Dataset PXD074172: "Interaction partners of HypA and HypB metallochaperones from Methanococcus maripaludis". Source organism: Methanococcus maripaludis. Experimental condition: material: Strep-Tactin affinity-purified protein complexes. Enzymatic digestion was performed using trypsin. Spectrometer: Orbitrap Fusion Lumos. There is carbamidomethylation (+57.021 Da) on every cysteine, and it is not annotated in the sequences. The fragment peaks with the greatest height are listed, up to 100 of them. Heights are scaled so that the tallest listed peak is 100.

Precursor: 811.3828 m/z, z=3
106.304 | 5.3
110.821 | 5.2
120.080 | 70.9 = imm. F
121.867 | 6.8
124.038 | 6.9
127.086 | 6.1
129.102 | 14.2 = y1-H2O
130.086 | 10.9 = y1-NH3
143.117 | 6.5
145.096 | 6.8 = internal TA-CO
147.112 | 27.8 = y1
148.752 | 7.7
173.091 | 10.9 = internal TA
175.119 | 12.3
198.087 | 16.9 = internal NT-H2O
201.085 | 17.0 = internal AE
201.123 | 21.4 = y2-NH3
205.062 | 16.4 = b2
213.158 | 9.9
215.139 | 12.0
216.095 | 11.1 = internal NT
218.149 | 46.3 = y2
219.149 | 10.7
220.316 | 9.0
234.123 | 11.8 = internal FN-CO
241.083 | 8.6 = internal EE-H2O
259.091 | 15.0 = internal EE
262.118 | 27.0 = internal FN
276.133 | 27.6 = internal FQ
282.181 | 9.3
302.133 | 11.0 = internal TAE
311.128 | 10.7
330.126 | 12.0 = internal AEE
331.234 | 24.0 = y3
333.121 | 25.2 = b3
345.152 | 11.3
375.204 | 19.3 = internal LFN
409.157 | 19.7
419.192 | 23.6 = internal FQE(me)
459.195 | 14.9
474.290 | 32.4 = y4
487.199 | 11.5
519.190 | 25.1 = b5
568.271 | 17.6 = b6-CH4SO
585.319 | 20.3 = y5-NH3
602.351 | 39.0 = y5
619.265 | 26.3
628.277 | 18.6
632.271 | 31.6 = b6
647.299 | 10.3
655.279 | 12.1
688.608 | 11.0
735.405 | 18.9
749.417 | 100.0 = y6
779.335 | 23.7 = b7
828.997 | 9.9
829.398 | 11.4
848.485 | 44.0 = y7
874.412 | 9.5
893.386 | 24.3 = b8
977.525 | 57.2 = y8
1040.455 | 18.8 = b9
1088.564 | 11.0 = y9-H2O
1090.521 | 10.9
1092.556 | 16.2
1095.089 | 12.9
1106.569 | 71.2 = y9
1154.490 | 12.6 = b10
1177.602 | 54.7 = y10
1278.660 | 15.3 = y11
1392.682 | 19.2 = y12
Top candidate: M(ox)GQGELFNFNTAEEVFQE(me)IAK
Conf.: 90%
Modified residues: oxidation on M1 and methylation on E18
Chemical formula: C108H162N26O36S
Precursor error: -4.1 ppm
Explained intensity: 76%
Protein match: F420-dependent formate dehydrogenase 1 subunit alpha (fdhA1, Q6LXQ1)
Location: 477-497
Protein's organism: Methanococcus maripaludis
Precursor neutral mass: 2431.127 Da